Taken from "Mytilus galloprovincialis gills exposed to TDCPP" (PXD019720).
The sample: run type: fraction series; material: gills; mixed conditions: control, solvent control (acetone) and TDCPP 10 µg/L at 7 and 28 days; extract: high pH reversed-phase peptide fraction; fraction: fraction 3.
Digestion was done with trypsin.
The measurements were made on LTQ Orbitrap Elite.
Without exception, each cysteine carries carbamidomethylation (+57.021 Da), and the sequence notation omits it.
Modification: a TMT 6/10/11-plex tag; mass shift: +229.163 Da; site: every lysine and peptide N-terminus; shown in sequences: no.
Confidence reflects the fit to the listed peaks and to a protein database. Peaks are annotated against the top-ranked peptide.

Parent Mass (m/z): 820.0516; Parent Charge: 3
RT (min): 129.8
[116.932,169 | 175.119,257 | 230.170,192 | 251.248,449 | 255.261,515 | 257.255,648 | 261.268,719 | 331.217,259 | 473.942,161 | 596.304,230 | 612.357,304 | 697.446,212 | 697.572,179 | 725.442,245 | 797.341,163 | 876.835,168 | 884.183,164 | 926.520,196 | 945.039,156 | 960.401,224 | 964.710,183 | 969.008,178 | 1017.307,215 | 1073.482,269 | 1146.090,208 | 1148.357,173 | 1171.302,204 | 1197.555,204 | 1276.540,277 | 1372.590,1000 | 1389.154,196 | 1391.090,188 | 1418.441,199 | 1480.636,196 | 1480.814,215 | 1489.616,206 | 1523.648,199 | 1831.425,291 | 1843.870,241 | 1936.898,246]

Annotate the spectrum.
y1 175.119
cleaved tag 230.170
b1 331.217
internal PPSISN 596.304
b4 612.357
a5 697.446
b5 725.442
y6 797.341
b7 926.520
y7 960.401
y8 1073.482
y11 1372.590
b15-17 1936.898

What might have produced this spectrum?
TPPSISNCPSDLYEYSQDR [99%]

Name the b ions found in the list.
b1, b4, b5 and b7.

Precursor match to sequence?
Compared with the calculated m/z (820.0513), the error amounts to +0.4 ppm.

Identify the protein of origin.
Uncharacterized protein (MGAL_10B087800, A0A8B6HRU8), residues 2674 to 2692.